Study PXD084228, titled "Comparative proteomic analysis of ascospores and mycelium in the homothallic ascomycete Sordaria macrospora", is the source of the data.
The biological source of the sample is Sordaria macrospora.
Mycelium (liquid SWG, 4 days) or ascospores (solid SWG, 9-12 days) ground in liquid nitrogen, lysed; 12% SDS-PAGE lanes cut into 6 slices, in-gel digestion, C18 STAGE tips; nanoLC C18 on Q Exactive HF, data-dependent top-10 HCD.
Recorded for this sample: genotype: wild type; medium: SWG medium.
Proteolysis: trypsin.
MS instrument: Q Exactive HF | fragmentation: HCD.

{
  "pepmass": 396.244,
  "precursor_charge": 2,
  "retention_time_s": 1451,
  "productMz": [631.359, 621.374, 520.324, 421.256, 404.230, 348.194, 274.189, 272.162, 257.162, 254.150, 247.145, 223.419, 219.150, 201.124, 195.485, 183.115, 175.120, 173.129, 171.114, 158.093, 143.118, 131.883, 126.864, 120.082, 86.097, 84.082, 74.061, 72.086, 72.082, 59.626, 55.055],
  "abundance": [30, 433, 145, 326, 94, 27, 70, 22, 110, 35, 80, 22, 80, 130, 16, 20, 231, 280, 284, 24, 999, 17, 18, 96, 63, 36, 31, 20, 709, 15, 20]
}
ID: AVTVFVR
ID confidence: confident
PTMs: none; Molecular formula: C37H62N10O9; Calculated mass: 790.4701 Da; Explained intensity: 94%; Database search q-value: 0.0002; Protein match: T-complex protein 1 subunit epsilon (SMACR_06155, A0A8S8ZFU0); Species: Sordaria macrospora; Observed mass: 790.473 Da; Order not fixed by the main ion series: A1-V2
Fragment matches: Imm-V 72.08 | Imm-T 74.06 | Imm-F 120.08 | a2+ 143.12 | y1-NH3+ 158.09 | b2+ 171.11 | VT-CO internal 173.13 | y1+ 175.12 | VT-H2O internal 183.12 | VT internal 201.12 | VF-CO internal 219.15 | VF internal 247.15 | b3-H2O+ 254.15 | y2-NH3+ 257.16 | b3+ 272.16 | y2+ 274.19 | TVF internal 348.19 | y3-NH3+ 404.23 | y3+ 421.26 | y4+ 520.32 | y5+ 621.37